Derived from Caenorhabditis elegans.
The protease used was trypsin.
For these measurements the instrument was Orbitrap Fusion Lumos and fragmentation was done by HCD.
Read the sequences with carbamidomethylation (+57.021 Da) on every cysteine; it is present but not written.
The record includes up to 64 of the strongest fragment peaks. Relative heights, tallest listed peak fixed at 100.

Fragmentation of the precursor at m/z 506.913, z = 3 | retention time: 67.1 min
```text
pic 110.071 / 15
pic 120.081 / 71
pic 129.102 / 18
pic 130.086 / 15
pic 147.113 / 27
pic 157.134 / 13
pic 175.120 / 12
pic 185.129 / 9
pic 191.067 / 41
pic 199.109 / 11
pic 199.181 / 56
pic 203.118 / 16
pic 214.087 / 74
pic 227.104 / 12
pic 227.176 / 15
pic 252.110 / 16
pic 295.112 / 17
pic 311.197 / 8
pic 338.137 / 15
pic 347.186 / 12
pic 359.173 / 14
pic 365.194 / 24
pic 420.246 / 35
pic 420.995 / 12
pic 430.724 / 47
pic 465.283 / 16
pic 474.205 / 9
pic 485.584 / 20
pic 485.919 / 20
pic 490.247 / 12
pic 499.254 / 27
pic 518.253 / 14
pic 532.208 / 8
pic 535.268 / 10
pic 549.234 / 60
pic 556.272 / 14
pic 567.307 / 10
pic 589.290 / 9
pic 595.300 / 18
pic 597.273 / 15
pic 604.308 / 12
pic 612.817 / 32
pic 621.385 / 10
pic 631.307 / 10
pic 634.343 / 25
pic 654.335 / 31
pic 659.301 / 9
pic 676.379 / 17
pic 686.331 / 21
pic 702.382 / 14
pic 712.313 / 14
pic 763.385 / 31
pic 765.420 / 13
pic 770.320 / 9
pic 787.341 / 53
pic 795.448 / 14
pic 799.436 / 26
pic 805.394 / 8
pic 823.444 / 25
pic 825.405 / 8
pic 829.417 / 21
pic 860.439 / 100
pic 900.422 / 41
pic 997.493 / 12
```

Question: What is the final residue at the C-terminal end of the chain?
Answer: Lysine (K)

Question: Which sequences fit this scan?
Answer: FM[Oxidation]LNHPEVDSSVK (high, 99%)

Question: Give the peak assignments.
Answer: 110.071 Imm-H, 120.081 Imm-F, 129.102 y1-H2O+, 130.086 y1-NH3+, 147.113 y1+, 295.112 b2+, 365.194 internal-LNH, 420.246 y4+, 430.724 y8++, 485.584 parent-CH4SO+++, 485.919 parent-CH4SO+++ isotope, 490.247 y9-H2O++, 499.254 y9++, 518.253 y5-NH3+, 535.268 y5+, 556.272 y10++, 595.300 b5-CH4SO+, 604.308 y11-NH3++, 612.817 y11++, 631.307 a5+, 634.343 y6+, 654.335 y12-CH4SO++, 659.301 b5+, 686.331 y12++, 763.385 y7+, 860.439 y8+, 997.493 y9+